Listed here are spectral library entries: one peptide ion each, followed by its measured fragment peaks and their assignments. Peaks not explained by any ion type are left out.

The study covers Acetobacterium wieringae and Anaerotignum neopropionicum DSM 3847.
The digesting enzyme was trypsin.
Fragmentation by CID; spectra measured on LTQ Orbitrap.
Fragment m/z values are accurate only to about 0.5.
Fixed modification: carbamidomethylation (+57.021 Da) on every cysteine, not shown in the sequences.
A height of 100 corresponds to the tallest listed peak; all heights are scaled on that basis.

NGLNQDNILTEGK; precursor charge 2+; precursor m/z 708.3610
204.3,3 = y2
267.2,5 = b3-18
285.2,17 = b3
315.2,7 = y3-18
333.2,10 = y3
381.2,2 = b4-18
399.2,4 = b4
434.2,40 = y4
510.3,5 = b5-17
527.4,6 = b5
529.3,4 = y5-18
547.4,36 = y5
566.3,11 = y10^2
623.0,11 = y11^2
651.4,9 = y12^2
699.6,28 = precursor-18^2
774.4,15 = y7
851.5,4 = b8-18
852.4,21 = b8-17
889.4,38 = y8
964.5,8 = b9-18
965.4,16 = b9-17
982.4,11 = b9
1017.6,28 = y9
1083.5,5 = b10
1114.7,8 = y10-17
1131.5,100 = y10
1195.4,8 = b11-17
1244.7,2 = y11
1269.5,3 = b12
Conf.: 99%

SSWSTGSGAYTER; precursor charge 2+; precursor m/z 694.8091
304.2,7 = y2
343.3,11 = b3-18
361.3,7 = b3
405.3,28 = y3
430.2,7 = b4-18
448.2,8 = b4
549.3,5 = b5
550.5,2 = b5+i
568.4,45 = y4
588.2,5 = b6-18
598.8,19 = y11-18^2
606.2,7 = b6
607.8,54 = y11^2
639.4,26 = y5
685.7,47 = precursor-18^2
732.3,6 = b8-18
750.3,3 = b8
783.4,37 = y7
803.3,13 = b9-18
821.3,8 = b9
822.4,8 = y8-18
840.4,100 = y8
923.6,6 = y9-18
924.5,9 = y9-17
925.5,4 = y9-17+i
941.6,37 = y9
966.4,12 = b10-18
1010.5,8 = y10-18
1028.5,54 = y10
Conf.: 99%

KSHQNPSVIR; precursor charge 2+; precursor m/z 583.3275
198.1,2 = b2-18
288.3,3 = y2
353.3,8 = b3
457.3,3 = y4-17
464.2,8 = b4-17
475.8,82 = y8^2
481.3,8 = b4
482.1,3 = b4+i
510.3,13 = y9-18^2
519.6,57 = y9^2
571.5,36 = y5
572.6,8 = y5+i
574.6,100 = precursor-18^2
685.4,66 = y6
686.5,15 = y6+i
813.5,68 = y7
814.6,19 = y7+i
861.5,3 = b8-17
878.5,7 = b8
879.6,2 = b8+i
950.4,26 = y8
973.6,2 = b9-18
991.7,8 = b9
992.7,4 = b9+i
1037.6,14 = y9
1038.5,7 = y9+i
Conf.: 99%